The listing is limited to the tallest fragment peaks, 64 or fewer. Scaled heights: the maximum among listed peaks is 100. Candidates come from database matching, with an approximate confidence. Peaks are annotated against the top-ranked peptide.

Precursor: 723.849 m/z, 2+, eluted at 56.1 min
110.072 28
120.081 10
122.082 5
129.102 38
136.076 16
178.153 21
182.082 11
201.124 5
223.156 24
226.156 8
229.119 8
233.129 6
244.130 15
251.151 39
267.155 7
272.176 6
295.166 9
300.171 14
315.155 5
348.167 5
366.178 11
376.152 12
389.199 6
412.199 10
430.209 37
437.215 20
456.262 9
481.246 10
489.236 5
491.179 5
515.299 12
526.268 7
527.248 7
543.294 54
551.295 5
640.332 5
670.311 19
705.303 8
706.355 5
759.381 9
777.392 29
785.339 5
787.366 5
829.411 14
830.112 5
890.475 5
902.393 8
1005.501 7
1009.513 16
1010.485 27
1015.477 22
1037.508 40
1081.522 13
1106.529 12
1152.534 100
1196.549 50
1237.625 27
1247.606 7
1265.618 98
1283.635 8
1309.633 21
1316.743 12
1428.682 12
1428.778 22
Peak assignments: 110.07 Imm-H, 136.08 Imm-Y, 182.08 y(1), 201.12 int. LD-CO, 223.16 a(2), 226.16 int. PK, 229.12 int. LD, 244.13 int. KD, 251.15 b(2), 295.17 y(2), 348.17 b(3)-H2O, 366.18 b(3), 376.15 int. DPY, 389.20 b(7)++, 437.22 b(4), 489.24 int. PYDL, 491.18 int. DPYD, 670.31 y(5), 759.38 b(7)-H2O, 777.39 b(7), 785.34 y(6), 1009.51 a(9), 1010.49 y(8), 1037.51 b(9), 1081.52 y(9), 1152.53 b(10), 1196.55 y(10), 1237.63 a(11), 1247.61 b(11)-H2O, 1265.62 b(11), 1309.63 y(11)
Ranking:
#1 HLDAPKDPYDLY	near certain, 99%
PTMs: none | Formula: C67H95N15O21 | Monoisotopic mass: 1445.6827 Da | Matched intensity: 63% | Species: Homo sapiens | Measured neutral mass: 1445.683 Da

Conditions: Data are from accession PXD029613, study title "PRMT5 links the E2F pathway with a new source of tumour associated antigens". The biological source of the sample is Homo sapiens. Sample details: strain: HCT116; material: colon cancer cells. These peptides were analyzed without prior protease digestion. These spectra were measured on Orbitrap Fusion Lumos.